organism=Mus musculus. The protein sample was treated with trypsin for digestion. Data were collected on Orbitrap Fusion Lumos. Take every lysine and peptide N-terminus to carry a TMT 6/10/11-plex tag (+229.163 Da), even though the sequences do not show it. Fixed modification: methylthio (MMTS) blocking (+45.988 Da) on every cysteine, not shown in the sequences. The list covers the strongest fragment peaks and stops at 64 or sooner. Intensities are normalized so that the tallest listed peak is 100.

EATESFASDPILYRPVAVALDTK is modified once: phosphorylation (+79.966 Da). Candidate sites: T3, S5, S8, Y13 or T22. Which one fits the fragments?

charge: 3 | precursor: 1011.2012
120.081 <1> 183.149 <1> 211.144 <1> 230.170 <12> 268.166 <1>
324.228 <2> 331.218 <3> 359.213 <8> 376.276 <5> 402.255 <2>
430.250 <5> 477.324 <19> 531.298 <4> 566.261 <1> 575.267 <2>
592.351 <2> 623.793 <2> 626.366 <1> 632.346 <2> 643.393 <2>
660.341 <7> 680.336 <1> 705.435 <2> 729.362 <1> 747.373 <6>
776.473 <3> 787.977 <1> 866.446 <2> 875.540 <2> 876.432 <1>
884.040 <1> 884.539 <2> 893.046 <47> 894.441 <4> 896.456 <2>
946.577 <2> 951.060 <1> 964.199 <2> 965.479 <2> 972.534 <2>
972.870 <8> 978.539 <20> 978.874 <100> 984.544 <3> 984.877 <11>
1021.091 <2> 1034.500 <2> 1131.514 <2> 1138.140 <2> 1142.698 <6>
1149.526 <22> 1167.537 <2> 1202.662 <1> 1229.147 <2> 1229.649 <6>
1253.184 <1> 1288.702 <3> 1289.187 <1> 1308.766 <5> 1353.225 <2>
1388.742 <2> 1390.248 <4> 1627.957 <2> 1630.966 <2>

It is on S8, making the peptide EATESFAS(ph)DPILYRPVAVALDTK. ion(s): b5 at 747.373, b6 at 894.441 and b7 at 965.479 | fits: S8 | does not fit: S5. The assignment to S8 agrees with b3 at 531.298, b4 at 660.341 and b5 at 747.373, while the assignment to T3 does not. Agreement with y12++ at 787.977 and y14++ at 893.046 is found for S8 but not for Y13.

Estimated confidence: 99%
Assignments: 893.046 is y14++; 1149.526 is b9-H3PO4; 978.539 is precursor-H3PO4+++; 477.324 is y2; 230.170 is tag ion; 359.213 is b1; 660.341 is b4; 1142.698 is y9; 747.373 is b5; 1229.649 is b21-H3PO4++ iso1; 430.250 is b2; 376.276 is y1; 531.298 is b3; 894.441 is b6; 331.218 is a1; 776.473 is y5; 592.351 is y3; 705.435 is y4; 884.539 is y14-NH3++; 1229.147 is b21-H3PO4++; 1034.500 is b8-H3PO4; 946.577 is y7; 632.346 is a4; 896.456 is b14-H3PO4++; 866.446 is a6; 965.479 is b7; 643.393 is internal PILYR; 402.255 is a2; 875.540 is y6; 324.228 is internal PIL; 876.432 is b6-H2O; 884.040 is y14-H2O++; 211.144 is internal PI; 729.362 is b5-H2O; 120.081 is imm. F; 183.149 is internal PI-CO; 268.166 is internal PVA; 787.977 is y12++